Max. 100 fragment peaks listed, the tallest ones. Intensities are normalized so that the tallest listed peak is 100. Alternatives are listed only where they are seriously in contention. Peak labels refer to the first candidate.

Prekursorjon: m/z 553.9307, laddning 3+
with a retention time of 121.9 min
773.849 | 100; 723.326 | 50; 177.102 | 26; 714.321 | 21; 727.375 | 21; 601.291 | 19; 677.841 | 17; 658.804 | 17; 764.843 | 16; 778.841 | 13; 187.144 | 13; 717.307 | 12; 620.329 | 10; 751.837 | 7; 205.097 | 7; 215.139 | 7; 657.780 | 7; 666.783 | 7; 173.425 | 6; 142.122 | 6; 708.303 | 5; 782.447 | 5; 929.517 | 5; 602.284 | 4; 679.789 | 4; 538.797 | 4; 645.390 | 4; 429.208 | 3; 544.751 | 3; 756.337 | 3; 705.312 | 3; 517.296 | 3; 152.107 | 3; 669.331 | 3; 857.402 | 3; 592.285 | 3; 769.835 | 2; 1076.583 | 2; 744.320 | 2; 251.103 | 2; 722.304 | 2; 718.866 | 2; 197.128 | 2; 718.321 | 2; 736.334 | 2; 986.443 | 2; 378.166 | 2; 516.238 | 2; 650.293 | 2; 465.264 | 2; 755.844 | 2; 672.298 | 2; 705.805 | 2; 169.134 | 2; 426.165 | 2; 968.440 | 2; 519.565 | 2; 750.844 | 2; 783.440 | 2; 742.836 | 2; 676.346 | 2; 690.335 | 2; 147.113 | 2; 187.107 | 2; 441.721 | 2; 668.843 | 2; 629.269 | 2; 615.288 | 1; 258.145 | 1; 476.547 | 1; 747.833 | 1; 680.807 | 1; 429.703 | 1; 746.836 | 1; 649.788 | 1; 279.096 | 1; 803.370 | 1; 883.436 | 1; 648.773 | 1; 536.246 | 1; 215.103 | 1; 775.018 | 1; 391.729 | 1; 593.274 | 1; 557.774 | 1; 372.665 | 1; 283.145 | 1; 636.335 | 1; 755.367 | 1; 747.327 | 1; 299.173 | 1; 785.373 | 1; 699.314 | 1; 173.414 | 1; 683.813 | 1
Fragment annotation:
mz,ion
744.320,y6
857.402,y7 +I
986.443,y8 +E
557.774,y9++ +K
601.291,y10++ +S
658.804,y11++ +D
723.326,y12++ +E
773.849,y13++ +T
516.238,y13+++
215.139,b2 +LT
803.370,b7
672.298,b11++
736.334,b12++ +Q
764.843,b13++ +G
299.173,y3-H2O
968.440,y8-H2O
592.285,y10-H2O++
650.293,y11-NH3++
714.321,y12-H2O++
197.128,b2-H2O
785.373,b7-H2O
755.844,b13-H2O++
756.337,b13-NH3++
187.144,a2
258.145,internal KE
Possible identities: {"LTEDSKEIEIFQGL with a calcium ion in place of two protons (+37.947 Da) (unlocalised)": "90%"}
Neutral mass: 1658.770 Da

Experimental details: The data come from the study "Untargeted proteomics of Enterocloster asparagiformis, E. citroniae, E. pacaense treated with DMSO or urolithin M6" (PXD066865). Recorded for this sample: material: cell lysate; treatment: vehicle (DMSO); time: 4 h. The sample was digested using trypsin. The instrument used was Orbitrap Fusion.